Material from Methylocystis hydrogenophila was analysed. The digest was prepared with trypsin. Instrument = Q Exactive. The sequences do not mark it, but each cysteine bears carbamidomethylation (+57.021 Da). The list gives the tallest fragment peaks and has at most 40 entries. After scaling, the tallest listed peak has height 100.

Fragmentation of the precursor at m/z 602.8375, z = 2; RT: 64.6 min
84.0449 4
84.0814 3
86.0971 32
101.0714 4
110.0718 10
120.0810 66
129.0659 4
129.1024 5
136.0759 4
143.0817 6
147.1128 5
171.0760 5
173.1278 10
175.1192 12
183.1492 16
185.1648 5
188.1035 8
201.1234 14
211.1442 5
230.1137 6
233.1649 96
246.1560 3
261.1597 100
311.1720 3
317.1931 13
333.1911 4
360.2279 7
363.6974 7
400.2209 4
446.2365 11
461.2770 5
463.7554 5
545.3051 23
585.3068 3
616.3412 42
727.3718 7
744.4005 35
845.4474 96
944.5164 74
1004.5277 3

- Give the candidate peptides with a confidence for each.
  FLVTQAVEAAR
Assignment confidence: near certain

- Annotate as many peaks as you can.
  175.1192 [y1]; 246.1560 [y2]; 317.1931 [y3]; 446.2365 [y4]; 545.3051 [y5]; 616.3412 [y6]; 744.4005 [y7]; 845.4474 [y8]; 944.5164 [y9]; 261.1597 [b2]; 360.2279 [b3]; 461.2770 [b4]; 727.3718 [y7-17]; 363.6974 [y7-18(2+)]; 463.7554 [y9-18(2+)]; 233.1649 [a2]; 143.0817 [AA internal]; 173.1278 [VT-28 internal]; 201.1234 [VT internal]; 230.1137 [TQ internal]; 400.2209 [VTQA internal]; 84.0449 [immonium E-18]; 86.0971 [immonium L/I]; 101.0714 [immonium Q]; 120.0810 [immonium F]